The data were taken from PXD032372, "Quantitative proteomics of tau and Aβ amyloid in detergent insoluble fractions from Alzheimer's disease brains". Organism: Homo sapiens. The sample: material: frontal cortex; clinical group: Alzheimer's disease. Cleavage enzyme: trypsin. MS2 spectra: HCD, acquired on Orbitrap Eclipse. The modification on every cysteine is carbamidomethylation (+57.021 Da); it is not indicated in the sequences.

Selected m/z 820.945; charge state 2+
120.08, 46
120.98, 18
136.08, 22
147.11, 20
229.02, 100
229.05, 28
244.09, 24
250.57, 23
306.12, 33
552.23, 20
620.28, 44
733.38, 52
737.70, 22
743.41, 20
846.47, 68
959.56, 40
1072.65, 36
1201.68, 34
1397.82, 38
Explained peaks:
733.38,y6
846.47,y7 +L
959.56,y8 +L
1072.65,y9 +L
1201.68,y10 +E
1397.82,y12 +PV
244.09,b2 +QD
552.23,b5-NH3
Rank 1: QDPVELLLLSTQER (confidence 90%)
Molecular formula: C71H121N19O25; Monoisotopic mass: 1639.8781 Da; Intensity explained: 45%; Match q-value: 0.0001; Protein: Diacylglycerol lipase-alpha (DAGLA, Q9Y4D2); Location: 752-765; Protein's organism: Homo sapiens; Measured neutral mass: 1639.875 Da; Order not fixed by the main ion series: Q1-D2, P3-V4, L9-R14